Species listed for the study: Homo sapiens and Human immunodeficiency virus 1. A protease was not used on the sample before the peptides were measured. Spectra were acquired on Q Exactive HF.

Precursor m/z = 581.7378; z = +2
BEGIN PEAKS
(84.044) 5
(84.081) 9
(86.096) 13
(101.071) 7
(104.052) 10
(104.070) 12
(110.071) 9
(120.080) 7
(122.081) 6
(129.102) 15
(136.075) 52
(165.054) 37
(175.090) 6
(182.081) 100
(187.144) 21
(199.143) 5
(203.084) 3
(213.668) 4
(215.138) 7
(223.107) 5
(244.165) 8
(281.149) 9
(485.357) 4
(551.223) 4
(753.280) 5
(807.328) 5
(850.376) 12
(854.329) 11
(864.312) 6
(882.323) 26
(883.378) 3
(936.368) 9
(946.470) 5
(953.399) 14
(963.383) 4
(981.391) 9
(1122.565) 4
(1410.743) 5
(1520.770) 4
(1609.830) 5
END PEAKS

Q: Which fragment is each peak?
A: 182.081 y1, 281.149 y2, 551.223 b4, 753.280 b6, 882.323 b7, 981.391 b8, 864.312 b7-H2O, 963.383 b8-H2O, 223.107 a2, 854.329 a7, 953.399 a8, 84.044 immonium E-H2O, 110.071 immonium H, 136.075 immonium Y

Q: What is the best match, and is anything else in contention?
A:
1. YSYHSDEVY (0.99)

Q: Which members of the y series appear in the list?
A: y1 and y2.